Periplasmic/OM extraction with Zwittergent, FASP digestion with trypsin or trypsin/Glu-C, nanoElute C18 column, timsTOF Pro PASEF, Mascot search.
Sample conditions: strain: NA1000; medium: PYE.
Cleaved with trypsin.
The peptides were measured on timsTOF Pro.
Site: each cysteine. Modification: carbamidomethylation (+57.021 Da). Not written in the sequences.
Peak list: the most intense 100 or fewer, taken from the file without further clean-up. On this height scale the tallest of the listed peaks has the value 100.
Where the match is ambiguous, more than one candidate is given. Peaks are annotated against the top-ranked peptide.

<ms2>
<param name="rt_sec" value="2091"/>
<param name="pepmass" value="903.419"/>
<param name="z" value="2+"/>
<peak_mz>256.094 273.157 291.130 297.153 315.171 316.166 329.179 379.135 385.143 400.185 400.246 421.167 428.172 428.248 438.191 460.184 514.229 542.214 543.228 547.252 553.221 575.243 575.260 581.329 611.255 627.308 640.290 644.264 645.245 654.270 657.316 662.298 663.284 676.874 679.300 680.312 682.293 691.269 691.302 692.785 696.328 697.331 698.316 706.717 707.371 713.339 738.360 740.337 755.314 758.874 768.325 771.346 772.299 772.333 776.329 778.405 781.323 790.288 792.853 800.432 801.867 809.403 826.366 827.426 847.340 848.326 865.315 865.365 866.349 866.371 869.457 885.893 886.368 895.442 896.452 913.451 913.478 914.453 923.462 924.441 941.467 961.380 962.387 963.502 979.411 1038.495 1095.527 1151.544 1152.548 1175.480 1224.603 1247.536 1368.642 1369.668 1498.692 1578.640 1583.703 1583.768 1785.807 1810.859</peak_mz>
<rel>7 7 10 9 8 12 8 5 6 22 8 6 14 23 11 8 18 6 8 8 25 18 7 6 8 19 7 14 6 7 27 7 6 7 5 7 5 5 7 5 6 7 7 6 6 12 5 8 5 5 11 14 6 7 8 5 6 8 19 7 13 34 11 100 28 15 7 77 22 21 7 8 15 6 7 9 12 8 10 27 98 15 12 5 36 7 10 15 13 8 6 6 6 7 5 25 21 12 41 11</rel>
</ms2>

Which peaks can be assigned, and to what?
y3+: 291.130
y4+: 438.191
y5+: 553.221
y6+: 654.270
y7+: 768.325
y8+: 865.365
y9+: 979.411
b3+: 315.171
b4+: 428.248
b7+: 657.316
b9+: 827.426
b10+: 941.467
b14+: 1368.642
y4-NH3+: 421.167
y8-H2O+: 847.340
y8-NH3+: 848.326
y9-H2O+: 961.380
y12-NH3+: 1247.536
b3-H2O+: 297.153
b7-NH3+: 640.290
b8-H2O+: 696.328
b9-H2O+: 809.403
b10-H2O+: 923.462
b10-NH3+: 924.441
b15-NH3+: 1498.692
a10+: 913.478
int(TNI): 329.179
int(PNTDF): 575.243
y8+ M+1: 866.371
y9-H2O+ M+1: 962.387

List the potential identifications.
- VTNIGGDGLNPNTDFSQG, probability 0.99

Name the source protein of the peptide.
TonB-dependent outer membrane receptor ChvT (chvT, A0A0H3CCA6), residues 345 to 362.

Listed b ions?
b3, b4, b7, b9, b10 and b14.

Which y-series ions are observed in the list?
y3, y4, y5, y6, y7, y8 and y9.